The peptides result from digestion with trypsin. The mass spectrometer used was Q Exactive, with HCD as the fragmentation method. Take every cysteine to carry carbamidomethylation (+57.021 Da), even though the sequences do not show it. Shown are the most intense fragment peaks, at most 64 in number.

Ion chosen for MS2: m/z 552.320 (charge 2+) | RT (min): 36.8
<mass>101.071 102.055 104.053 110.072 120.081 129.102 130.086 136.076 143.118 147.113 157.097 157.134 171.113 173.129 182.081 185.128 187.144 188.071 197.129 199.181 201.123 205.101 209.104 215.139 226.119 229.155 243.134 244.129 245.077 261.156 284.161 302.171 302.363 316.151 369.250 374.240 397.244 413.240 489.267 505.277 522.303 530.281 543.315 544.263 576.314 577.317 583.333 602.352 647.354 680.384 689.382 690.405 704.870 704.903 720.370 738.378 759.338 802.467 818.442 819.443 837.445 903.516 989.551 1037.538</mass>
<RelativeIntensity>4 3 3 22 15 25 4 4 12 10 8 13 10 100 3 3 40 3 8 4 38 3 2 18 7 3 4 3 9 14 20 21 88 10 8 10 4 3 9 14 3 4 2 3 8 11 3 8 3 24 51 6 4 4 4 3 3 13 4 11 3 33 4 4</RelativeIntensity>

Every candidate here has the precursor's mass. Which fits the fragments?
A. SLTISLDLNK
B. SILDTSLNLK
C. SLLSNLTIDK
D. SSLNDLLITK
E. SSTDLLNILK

Answer: A, SLTISLDLNK.

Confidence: high, 99%
Explained peaks: 129.102 y1-H2O | 130.086 y1-NH3 | 147.113 y1 | 173.129 a2 | 187.144 internal-LT-CO | 197.129 internal-LT-H2O | 201.123 b2 | 215.139 internal-LT | 244.129 y2-NH3 | 261.156 y2 | 284.161 b3-H2O | 302.171 b3 | 316.151 internal-SLD | 374.240 y3 | 397.244 b4-H2O | 489.267 y4 | 543.315 precursor-H2O++ | 602.352 y5 | 689.382 y6 | 802.467 y7 | 903.516 y8